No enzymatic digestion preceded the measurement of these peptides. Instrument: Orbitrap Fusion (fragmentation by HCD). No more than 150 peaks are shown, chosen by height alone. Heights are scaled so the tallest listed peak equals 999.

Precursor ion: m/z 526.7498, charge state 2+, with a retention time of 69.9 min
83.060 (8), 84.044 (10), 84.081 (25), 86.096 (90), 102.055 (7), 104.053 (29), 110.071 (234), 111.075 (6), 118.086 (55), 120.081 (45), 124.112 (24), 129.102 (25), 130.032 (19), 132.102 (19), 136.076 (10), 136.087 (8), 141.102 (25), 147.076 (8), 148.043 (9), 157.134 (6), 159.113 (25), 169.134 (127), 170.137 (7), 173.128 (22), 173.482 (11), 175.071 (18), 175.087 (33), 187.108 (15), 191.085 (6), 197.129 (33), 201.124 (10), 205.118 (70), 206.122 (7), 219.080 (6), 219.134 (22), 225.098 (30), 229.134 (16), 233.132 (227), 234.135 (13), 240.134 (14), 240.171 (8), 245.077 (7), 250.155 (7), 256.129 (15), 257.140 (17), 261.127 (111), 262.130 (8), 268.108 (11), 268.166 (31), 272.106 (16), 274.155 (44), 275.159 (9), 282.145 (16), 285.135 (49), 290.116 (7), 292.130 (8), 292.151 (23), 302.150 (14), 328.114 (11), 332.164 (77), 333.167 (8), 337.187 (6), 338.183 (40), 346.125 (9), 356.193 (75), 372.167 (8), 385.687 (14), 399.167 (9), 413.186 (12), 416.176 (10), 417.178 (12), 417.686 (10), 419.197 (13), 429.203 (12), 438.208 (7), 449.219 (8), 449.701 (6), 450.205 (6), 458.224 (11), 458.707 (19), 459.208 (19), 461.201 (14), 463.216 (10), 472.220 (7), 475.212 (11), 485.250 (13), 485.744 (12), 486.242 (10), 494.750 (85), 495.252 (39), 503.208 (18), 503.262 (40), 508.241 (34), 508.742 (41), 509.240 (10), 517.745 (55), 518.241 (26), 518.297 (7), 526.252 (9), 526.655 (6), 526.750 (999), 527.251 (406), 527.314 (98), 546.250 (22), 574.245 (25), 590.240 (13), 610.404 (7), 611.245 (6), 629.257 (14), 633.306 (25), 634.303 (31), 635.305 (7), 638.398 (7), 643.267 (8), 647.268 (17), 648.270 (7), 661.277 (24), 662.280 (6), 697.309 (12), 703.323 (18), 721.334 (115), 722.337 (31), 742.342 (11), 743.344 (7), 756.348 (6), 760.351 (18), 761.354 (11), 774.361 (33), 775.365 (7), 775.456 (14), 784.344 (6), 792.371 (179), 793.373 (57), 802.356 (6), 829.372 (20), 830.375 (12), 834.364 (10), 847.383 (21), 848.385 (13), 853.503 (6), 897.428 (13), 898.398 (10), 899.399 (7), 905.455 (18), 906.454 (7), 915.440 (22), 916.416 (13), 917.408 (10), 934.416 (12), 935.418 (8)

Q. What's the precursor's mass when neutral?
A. Evaluating 2 × (m/z − 1.00728) gives 1051.485 Da.

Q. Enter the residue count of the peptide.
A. 9 residues in total.

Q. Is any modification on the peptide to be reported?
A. Yes. Modification list: oxidation on M1.

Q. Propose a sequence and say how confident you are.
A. M[Oxidation]LASMFHSL (0.99)

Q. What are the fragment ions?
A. 86.10 -> immonium L/I; 104.05 -> immonium M; 110.07 -> immonium H; 111.08 -> immonium H 13C; 120.08 -> immonium F; 132.10 -> y1; 191.09 -> internal SM-CO; 197.13 -> b2-CH4SO; 201.12 -> y2-H2O; 219.08 -> internal SM; 219.13 -> y2; 225.10 -> internal HS; 233.13 -> a2; 234.14 -> a2 13C; 257.14 -> internal FH-CO; 261.13 -> b2; 262.13 -> b2 13C; 268.17 -> b3-CH4SO; 272.11 -> internal ASM-H2O; 285.14 -> internal FH; 290.12 -> internal ASM; 332.16 -> b3; 333.17 -> b3 13C; 338.18 -> y3-H2O; 356.19 -> y3; 372.17 -> internal FHS; 416.18 -> internal MFH; 417.69 -> b7^2+; 419.20 -> b4; 461.20 -> b8^2+; 485.25 -> y4-H2O; 486.24 -> b5-CH4SO; 494.75 -> parent-CH4SO^2+; 495.25 -> parent-CH4SO^2+ 13C; 503.21 -> internal SMFH; 503.26 -> y4; 517.75 -> parent-H2O^2+; 518.24 -> parent-H2O^2+ 13C; 526.75 -> parent^2+; 527.25 -> parent^2+ 13C; 633.31 -> b6-CH4SO; 634.30 -> y5; 635.31 -> y5 13C; 697.31 -> b6; 703.32 -> y6-H2O; 721.33 -> y6; 722.34 -> y6 13C; 774.36 -> y7-H2O; 775.37 -> y7-H2O 13C; 792.37 -> y7; 793.37 -> y7 13C; 834.36 -> b7; 905.46 -> y8; 906.45 -> y8 13C

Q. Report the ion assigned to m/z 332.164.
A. The ion at m/z 332.164 is b3, corresponding to the first 3 residues (MLA), charge 1+.

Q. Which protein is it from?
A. Trafficking protein particle complex subunit 4 (TRAPPC4, Q9Y296), residues 110 to 118.

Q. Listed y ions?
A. y1, y2, y3, y4, y5, y6, y7 and y8.